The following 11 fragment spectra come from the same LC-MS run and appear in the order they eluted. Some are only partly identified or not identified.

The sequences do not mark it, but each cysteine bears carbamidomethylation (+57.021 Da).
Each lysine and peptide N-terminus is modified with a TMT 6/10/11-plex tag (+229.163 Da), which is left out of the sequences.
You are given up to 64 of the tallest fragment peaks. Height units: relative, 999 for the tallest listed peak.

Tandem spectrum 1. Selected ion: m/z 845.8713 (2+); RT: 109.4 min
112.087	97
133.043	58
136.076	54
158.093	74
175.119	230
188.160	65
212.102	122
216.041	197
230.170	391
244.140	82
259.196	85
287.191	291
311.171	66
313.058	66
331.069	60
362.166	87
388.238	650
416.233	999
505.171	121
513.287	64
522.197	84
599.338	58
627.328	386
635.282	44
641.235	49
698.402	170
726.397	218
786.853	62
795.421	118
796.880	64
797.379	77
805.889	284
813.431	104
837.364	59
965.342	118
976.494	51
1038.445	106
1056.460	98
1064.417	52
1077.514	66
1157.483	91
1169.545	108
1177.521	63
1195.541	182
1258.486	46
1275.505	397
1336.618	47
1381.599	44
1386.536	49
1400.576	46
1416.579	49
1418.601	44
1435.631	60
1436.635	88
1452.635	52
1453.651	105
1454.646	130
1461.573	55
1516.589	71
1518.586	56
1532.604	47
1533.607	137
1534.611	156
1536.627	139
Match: GEPRGST(+79.97)GLANS(+79.97)R (tentative, 55%) / GEPRGS(+79.97)TGLANS(+79.97)R (speculative, 30%)
The fragments leave the site open.
Organism: Mus musculus
Explained peaks for the leading candidate:
112.087  R-NH3 immonium
158.093  y1-NH3
175.119  y1
230.170  cleaved tag
244.140  y2-H3PO4
259.196  a1
287.191  b1
388.238  a2
416.233  b2
513.287  b3
599.338  y6-H3PO4
726.397  b5
795.421  b6-H2O
796.880  prec-H3PO4(2+)
797.379  prec-H3PO4(2+) 13C
813.431  b6
837.364  prec-NH3(2+)
965.342  y8
1177.521  y11-H3PO4
1258.486  y11-NH3
1275.505  y11
1386.536  y12-H2O

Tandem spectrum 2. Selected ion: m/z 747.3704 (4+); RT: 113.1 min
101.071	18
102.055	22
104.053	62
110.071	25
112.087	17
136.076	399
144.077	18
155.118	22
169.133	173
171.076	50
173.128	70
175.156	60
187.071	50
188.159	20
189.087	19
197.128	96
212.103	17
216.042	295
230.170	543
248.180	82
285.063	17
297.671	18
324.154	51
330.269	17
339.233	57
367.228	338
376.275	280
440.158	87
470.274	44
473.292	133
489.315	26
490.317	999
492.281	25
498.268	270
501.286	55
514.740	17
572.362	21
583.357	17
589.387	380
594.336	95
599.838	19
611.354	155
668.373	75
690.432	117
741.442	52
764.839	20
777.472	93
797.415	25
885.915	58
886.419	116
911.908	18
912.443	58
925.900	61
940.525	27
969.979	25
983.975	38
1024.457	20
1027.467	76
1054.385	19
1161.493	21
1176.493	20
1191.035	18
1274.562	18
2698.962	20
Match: HMLGEDDY(+79.97)TRPPEPVYSTVNK (fair, 65%) / HMLGEDDYTRPPEPVY(+79.97)STVNK (speculative, 20%) / HMLGEDDYT(+79.97)RPPEPVYSTVNK (speculative, 10%)
The fragments leave the site open.
Organism: Mus musculus
Explained peaks for the leading candidate:
102.055  E immonium
104.053  M immonium
110.071  H immonium
112.087  R-NH3 immonium
136.076  Y immonium
169.133  int PV-CO
171.076  int ST-H2O
187.071  int GE
189.087  int ST
197.128  int PV
216.042  Y(ph) immonium
230.170  cleaved tag
324.154  int PPE
339.233  a1
367.228  b1
376.275  y1
470.274  a2
473.292  y2-NH3
490.317  y2
498.268  b2
572.362  y3-NH3
583.357  a3
589.387  y3
611.354  b3
668.373  b4
690.432  y4
777.472  y5
797.415  b5
912.443  b6
925.900  b13(2+)
940.525  y6
1027.467  b7

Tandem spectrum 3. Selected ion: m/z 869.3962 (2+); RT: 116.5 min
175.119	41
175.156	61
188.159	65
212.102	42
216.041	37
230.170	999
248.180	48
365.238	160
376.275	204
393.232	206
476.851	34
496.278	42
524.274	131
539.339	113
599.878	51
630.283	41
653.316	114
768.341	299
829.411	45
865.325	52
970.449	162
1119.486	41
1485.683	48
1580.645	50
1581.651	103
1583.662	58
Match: YMEDSTY(+79.97)YK (fair, 75%) / YMEDSTYY(+79.97)K (speculative, 15%)
The fragments leave the site open.
Organism: Mus musculus
Explained peaks for the leading candidate:
216.041  Y(ph) immonium
230.170  cleaved tag
365.238  a1
376.275  y1
393.232  b1
496.278  a2
524.274  b2
539.339  y2
653.316  b3
768.341  b4
970.449  y5

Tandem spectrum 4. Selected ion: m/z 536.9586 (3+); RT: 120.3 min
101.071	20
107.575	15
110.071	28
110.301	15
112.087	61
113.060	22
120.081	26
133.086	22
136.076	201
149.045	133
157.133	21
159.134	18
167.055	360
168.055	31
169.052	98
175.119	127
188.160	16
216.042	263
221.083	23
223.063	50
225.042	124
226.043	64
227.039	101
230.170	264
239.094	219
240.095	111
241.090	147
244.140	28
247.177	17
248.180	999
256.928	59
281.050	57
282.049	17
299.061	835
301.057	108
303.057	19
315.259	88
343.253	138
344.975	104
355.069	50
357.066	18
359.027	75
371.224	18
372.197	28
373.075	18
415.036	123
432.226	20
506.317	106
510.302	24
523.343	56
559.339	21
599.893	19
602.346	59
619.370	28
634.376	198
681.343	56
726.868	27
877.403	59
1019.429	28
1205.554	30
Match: LYQT(+79.97)FKDR (speculative, 30%) / something unlisted (fair, 70%)
Explained peaks:
101.071  Q immonium
112.087  R-NH3 immonium
120.081  F immonium
136.076  Y immonium
175.119  y1
230.170  cleaved tag
315.259  a1
343.253  b1
506.317  b2
634.376  b3

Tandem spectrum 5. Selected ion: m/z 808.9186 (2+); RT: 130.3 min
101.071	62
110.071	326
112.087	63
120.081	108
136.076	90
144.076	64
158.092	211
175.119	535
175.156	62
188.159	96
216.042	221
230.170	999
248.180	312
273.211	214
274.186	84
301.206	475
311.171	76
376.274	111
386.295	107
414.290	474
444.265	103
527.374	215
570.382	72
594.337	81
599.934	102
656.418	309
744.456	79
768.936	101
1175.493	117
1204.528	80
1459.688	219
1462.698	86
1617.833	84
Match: ALIESY(+79.97)QNLTR (tentative, 60%) / ALIES(+79.97)YQNLTR (speculative, 10%) / ALIESYQNLT(+79.97)R (speculative, 5%) / something unlisted (speculative, 25%)
The fragments leave the site open.
Explained peaks for the leading candidate:
101.071  Q immonium
112.087  R-NH3 immonium
136.076  Y immonium
158.092  y1-NH3
175.119  y1
216.042  Y(ph) immonium
230.170  cleaved tag
273.211  a1
301.206  b1
386.295  a2
414.290  b2
527.374  b3
656.418  b4

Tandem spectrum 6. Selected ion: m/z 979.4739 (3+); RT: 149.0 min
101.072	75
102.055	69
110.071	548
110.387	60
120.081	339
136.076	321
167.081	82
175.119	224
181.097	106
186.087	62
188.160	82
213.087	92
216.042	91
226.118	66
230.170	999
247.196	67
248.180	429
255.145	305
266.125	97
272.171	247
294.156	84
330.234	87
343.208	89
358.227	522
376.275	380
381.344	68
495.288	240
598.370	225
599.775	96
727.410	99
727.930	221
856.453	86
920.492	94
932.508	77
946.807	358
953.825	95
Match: QHS(+79.97)Y(+79.97)DTFVDLQKEEAALAPR (tentative, 50%) / QHSY(+79.97)DT(+79.97)FVDLQKEEAALAPR (speculative, 35%) / QHS(+79.97)YDT(+79.97)FVDLQKEEAALAPR (speculative, 5%)
The fragments leave the site open.
Organism: Mus musculus
Explained peaks for the leading candidate:
101.072  Q immonium
102.055  E immonium
110.071  H immonium
120.081  F immonium
136.076  Y immonium
175.119  y1
216.042  Y(ph) immonium
230.170  cleaved tag
255.145  y2-NH3
272.171  y2
330.234  a1
343.208  y3
358.227  b1
495.288  b2
598.370  y6
727.410  y7
727.930  y11(2+)
856.453  y8
946.807  prec-H3PO4(3+)

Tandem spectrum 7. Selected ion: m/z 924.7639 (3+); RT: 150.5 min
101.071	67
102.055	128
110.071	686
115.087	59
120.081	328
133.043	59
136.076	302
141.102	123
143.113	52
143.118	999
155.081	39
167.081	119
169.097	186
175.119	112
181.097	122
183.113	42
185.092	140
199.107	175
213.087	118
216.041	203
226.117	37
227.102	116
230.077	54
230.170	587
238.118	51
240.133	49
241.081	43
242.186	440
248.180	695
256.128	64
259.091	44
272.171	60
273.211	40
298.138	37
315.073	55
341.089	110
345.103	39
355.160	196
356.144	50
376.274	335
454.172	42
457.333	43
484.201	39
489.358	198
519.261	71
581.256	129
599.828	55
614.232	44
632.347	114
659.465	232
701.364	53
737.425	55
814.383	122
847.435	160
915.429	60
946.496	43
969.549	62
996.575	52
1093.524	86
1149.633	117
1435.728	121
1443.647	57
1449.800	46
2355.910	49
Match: unassigned

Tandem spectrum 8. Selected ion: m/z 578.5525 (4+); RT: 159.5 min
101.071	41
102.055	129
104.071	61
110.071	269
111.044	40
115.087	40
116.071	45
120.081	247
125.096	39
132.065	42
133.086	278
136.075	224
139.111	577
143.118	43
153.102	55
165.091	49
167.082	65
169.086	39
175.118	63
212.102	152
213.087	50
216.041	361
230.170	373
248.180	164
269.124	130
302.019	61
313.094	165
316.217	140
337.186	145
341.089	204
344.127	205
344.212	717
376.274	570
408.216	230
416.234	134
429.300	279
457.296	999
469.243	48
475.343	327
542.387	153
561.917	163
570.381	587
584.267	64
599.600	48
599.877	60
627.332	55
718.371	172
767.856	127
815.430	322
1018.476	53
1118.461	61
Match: NLIPMDPNGLSDPY(+79.97)VK (good, 90%)
Theoretical neutral mass: 2310.1737 Da | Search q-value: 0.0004
Explained peaks:
136.075  Y immonium
212.102  int PN
213.087  int DP
216.041  Y(ph) immonium
230.170  cleaved tag
269.124  int PNG
313.094  int PY(+79.97)-CO
316.217  a1
341.089  int PY(+79.97)
344.127  int PMD
344.212  b1
376.274  y1
408.216  y4(2+)
429.300  a2
457.296  b2
469.243  int PNGLS
475.343  y2
542.387  a3
570.381  b3
584.267  int PNGLSD
718.371  y3
815.430  y4

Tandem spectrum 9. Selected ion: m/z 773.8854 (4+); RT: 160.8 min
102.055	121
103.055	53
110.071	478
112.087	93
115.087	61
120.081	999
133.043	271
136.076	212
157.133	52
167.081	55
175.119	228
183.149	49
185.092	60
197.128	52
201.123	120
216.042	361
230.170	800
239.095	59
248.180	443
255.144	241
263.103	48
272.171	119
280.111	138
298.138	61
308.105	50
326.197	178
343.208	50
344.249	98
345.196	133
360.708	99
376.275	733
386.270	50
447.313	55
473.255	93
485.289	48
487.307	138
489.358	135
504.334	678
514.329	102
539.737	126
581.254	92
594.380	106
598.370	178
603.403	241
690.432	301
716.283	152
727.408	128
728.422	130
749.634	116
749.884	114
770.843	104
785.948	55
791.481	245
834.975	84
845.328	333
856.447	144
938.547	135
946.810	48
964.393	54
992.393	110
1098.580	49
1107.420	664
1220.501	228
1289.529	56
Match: RQHS(+79.97)Y(+79.97)DTFVDLQKEEAALAPR (firm, 98%)
Theoretical neutral mass: 3091.4935 Da | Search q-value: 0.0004 | Organism: Mus musculus
Explained peaks:
102.055  E immonium
110.071  H immonium
112.087  R-NH3 immonium
120.081  F immonium
136.076  Y immonium
175.119  y1
216.042  Y(ph) immonium
230.170  cleaved tag
255.144  y2-NH3
272.171  y2
326.197  b3(2+)
343.208  y3
360.708  b4-H3PO4(2+)
386.270  b1
514.329  b2
539.737  b6-H3PO4(2+)
598.370  y6
727.408  y7
770.843  b10-H3PO4(2+)
834.975  y13(2+)
856.447  y8

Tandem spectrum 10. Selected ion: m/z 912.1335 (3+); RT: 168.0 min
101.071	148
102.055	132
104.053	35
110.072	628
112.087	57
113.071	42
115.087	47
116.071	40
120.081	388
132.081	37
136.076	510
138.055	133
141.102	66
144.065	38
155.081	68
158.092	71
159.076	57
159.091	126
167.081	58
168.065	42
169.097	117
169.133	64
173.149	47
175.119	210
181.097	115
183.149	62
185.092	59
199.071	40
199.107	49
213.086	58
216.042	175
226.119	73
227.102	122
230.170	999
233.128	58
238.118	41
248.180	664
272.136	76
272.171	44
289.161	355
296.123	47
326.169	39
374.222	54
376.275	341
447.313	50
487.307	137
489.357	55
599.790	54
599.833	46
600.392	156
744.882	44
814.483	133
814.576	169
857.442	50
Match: GSLIVDMVSDKGNLIY(+79.97)SDNR (fair, 80%) / GSLIVDMVSDKGNLIYS(+79.97)DNR (speculative, 5%)
The fragments leave the site open.
Organism: Mus musculus
Explained peaks for the leading candidate:
104.053  M immonium
112.087  R-NH3 immonium
136.076  Y immonium
158.092  y1-NH3
175.119  y1
216.042  Y(ph) immonium
230.170  cleaved tag
272.136  y2-NH3
289.161  y2
374.222  b2
487.307  b3
600.392  b4
744.882  y10(2+)
814.483  b6

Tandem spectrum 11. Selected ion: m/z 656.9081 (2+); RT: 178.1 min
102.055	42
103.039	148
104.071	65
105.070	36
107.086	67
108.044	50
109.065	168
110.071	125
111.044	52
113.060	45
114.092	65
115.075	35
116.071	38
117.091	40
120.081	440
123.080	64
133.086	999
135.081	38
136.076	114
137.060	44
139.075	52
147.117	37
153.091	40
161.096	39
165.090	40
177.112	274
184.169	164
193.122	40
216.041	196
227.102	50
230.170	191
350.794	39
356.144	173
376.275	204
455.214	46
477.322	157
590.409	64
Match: no peptide assigned

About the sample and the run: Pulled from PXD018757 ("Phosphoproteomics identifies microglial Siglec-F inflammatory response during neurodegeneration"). Sampled organism(s): Mus musculus. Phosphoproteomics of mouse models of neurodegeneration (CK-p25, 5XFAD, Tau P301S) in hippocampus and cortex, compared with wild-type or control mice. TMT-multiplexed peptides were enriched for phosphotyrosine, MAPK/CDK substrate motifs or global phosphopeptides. Conditions of this sample: method: TMT labelled, phosphopeptide enrichment, LC-MS/MS; extract: phosphotyrosine enrichment. Cleavage enzyme: trypsin. The data were collected using HCD fragmentation.